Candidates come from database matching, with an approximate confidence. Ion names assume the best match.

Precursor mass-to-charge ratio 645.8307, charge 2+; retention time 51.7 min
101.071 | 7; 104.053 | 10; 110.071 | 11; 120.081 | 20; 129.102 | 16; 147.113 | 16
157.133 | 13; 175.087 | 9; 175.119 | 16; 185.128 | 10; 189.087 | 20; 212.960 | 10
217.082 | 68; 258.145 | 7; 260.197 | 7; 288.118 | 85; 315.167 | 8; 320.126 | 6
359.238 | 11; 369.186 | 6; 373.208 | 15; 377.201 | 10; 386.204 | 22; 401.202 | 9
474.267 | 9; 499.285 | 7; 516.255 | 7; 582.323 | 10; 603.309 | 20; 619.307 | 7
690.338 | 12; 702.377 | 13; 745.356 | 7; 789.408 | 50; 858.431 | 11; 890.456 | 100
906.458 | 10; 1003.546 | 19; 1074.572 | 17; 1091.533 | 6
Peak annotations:
175.12  y1
359.24  y3
474.27  y4
603.31  y5
702.38  y6
789.41  y7
890.46  y8
1003.55  y9
1074.57  y10
217.08  b2
288.12  b3
401.20  b4
386.20  y7-18^2+
189.09  a2
373.21  a4
157.13  int AI-28
185.13  int AI
Best candidate: SEAITSVEDAIR (0.99)
PTMs: none; Formula: C53H91N15O22; Theoretical neutral mass: 1289.6463 Da; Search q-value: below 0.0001

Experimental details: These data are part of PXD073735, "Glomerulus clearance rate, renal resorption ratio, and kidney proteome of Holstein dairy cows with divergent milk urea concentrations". The sample material stems from Bos taurus. The sample: strain: German Holstein; material: kidney cortex and medulla; medium: total mixed ration, 15% crude protein. For digestion, trypsin was used. Instrument: Q Exactive HF.